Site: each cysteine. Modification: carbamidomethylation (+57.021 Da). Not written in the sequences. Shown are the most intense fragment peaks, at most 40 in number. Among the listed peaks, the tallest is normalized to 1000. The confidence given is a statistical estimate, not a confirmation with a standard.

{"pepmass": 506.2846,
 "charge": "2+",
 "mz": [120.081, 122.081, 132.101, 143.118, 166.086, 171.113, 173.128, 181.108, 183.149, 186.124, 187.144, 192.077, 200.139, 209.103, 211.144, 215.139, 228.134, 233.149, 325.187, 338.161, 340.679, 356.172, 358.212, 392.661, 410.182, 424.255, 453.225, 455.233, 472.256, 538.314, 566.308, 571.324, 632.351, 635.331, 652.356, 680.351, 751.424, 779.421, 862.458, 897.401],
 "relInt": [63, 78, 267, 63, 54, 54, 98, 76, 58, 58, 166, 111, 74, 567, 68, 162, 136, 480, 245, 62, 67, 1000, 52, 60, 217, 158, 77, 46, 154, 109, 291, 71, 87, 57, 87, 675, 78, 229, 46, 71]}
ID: AHFPINVTL (very strong)
Mods: none | Formula: C48H74N12O12 | Calculated monoisotopic mass: 1010.5549 Da | Explained intensity: 80% | Taxon: Caenorhabditis elegans | Neutral mass: 1010.555 Da | Residues whose order the peaks leave open: A1-H2
Explained peaks: b3 at 356.172, b6 at 680.351, b2 at 209.103, y2 at 233.149, b5 at 566.308, y1 at 132.101, PIN internal at 325.187, b7 at 779.421, y2-H2O at 215.139, PINV internal at 424.255, FPIN internal at 472.256, IN internal at 228.134, a5 at 538.314, a6 at 652.356, a7 at 751.424, b4 at 453.225, a2 at 181.108, IN-CO internal at 200.139, PI internal at 211.144, b6++ at 340.679, imm F at 120.081, b3-H2O at 338.161, PI-CO internal at 183.149, FPI internal at 358.212, b8-H2O at 862.458

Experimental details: The sample comes from Caenorhabditis elegans. The sample: strain: syp-4::ha(ie29); gfp::cosa-1(meIs8); genotype: HA-tagged SYP-4, GFP-tagged COSA-1; material: meiotic nuclei from germline; time: young adult (48 hours after L1); medium: peptone-enriched nematode growth medium with E. coli OP50; treatment: bait: anti-HA antibody (SYP-4::HA); extract: anti-HA immunoprecipitation, in-gel digestion. For digestion, chymotrypsin was used.